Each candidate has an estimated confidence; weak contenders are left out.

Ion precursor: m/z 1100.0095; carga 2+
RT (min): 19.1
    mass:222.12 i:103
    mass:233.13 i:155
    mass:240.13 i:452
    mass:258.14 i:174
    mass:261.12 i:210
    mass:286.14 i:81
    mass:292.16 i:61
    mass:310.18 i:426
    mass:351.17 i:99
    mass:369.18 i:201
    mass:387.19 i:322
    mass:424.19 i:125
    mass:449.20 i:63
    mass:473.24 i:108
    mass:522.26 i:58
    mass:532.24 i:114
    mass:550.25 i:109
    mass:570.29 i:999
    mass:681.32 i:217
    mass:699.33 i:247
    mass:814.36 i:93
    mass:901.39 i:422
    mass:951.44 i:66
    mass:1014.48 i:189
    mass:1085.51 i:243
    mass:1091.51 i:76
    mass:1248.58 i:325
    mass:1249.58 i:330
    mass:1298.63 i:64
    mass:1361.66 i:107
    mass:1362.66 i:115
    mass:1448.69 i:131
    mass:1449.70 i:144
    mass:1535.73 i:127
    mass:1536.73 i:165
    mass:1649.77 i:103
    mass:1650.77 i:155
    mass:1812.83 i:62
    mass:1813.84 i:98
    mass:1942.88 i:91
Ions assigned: 310.18 is y2 +YK, 473.24 is y3 +Y, 570.29 is y4 +P, 699.33 is y5 +E, 814.36 is y6 +D, 901.39 is y7 +S, 1014.48 is y8 +I, 1085.51 is y9 +A, 1248.58 is y10 +Y, 1361.66 is y11 +I, 1448.69 is y12 +S, 1535.73 is y13 +S, 1649.77 is y14 +N, 1812.83 is y15 +Y, 258.14 is b2 +EK, 387.19 is b3 +E, 550.25 is b4 +Y, 951.44 is b8, 1298.63 is b11 +YAI, 292.16 is y2-18, 240.13 is b2-18, 369.18 is b3-18, 532.24 is b4-18, 522.26 is a4, 233.13 is PY-28 internal, 261.12 is PY internal, 424.19 is PYY internal, 1249.58 is y10 M+1, 1362.66 is y11 M+1, 1449.70 is y12 M+1, 1536.73 is y13 M+1, 1650.77 is y14 M+1, 1813.84 is y15 M+1
Interpretation: EKEYNSSIYAISDEPYYK, probability 99%
PTMs: none; Formula: C100H143N21O35; Theoretical neutral mass: 2198.0055 Da; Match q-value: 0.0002; From protein: Aminotransferase (Cthe_0580, A3DCY7); Residues: 202-219; Protein's organism: Acetivibrio thermocellus; Order not shown by the fragments: E1-K2, Y17-K18

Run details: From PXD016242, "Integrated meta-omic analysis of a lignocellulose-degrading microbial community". For digestion, trypsin was used. The measurements used Q Exactive as the mass spectrometer and HCD for fragmentation.